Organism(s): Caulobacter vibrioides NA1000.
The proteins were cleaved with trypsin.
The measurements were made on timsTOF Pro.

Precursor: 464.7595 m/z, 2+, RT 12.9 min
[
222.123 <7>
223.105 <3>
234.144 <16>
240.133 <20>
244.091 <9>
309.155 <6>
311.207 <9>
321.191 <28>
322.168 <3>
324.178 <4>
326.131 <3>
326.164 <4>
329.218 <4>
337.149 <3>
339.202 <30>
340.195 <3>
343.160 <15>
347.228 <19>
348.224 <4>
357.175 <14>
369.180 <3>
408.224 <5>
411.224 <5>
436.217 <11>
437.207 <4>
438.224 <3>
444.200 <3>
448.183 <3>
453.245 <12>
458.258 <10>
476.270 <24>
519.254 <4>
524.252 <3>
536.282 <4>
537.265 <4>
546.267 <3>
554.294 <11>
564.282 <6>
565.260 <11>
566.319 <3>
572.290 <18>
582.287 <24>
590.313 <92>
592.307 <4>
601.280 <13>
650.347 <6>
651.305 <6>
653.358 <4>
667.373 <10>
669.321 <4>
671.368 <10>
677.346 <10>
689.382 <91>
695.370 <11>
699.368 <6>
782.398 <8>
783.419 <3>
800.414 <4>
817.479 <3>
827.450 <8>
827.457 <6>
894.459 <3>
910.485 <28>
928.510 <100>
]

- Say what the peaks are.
    234.144 y2+ +SK
  347.228 y3+ +L
  476.270 y4+ +E
  590.313 y5+ +N
  689.382 y6+ +V
  817.479 y7+ +K
  240.133 b2+ +(-18.01)-EK
  339.202 b3+ +V
  453.245 b4+ +N
  582.287 b5+ +E
  695.370 b6+ +L
  782.398 b7+ +S
  329.218 y3-H2O+
  458.258 y4-H2O+
  671.368 y6-H2O+
  222.123 b2-H2O+
  223.105 b2-NH3+
  321.191 b3-H2O+
  436.217 b4-NH3+
  564.282 b5-H2O+
  565.260 b5-NH3+
  311.207 a3+
  554.294 a5+
  667.373 a6+
  928.510 precursor+
  244.091 internal-NE
  343.160 internal-VNE
  357.175 internal-NEL

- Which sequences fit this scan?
  (-18.01)-EKVNELSK
Estimated probability: 0.90